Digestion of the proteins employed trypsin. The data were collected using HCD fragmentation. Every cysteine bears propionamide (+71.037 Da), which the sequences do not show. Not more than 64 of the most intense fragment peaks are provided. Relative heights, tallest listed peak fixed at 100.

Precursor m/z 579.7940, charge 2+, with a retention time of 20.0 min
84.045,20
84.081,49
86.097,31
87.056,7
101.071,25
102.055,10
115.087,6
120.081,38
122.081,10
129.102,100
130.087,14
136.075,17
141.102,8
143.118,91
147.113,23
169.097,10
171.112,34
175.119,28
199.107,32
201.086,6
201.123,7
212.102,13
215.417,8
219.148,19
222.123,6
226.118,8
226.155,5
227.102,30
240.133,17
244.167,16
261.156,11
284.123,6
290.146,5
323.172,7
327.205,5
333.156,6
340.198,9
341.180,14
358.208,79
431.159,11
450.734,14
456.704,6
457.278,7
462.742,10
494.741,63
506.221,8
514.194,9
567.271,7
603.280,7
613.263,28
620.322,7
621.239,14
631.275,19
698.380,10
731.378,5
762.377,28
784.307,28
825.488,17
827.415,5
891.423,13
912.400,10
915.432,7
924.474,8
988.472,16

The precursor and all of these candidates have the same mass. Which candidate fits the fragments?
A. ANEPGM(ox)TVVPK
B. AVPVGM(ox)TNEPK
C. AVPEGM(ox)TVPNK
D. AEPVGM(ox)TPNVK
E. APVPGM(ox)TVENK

C: AVPEGM(ox)TVPNK.

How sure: secure
Fragment ions: {"y1 +K": 147.113, "y2 +N": 261.156, "y3 +P": 358.208, "y4 +V": 457.278, "y7 +GM(ox)T": 762.377, "y8 +E": 891.423, "y9 +P": 988.472, "y9^2+": 494.741, "b2 +AV": 171.112, "y1-H2O": 129.102, "y1-NH3": 130.087, "y3-H2O": 340.198, "y3-NH3": 341.180, "y7-CH4SO": 698.380, "y9-CH4SO": 924.474, "y9-CH4SO^2+": 462.742, "a2": 143.118, "int. PEG": 284.123, "int. PEGM(ox)": 431.159, "int. PEGM(ox)TV": 631.275, "immonium E-H2O": 84.045, "immonium K-NH3": 84.081, "immonium N": 87.056, "immonium E": 102.055}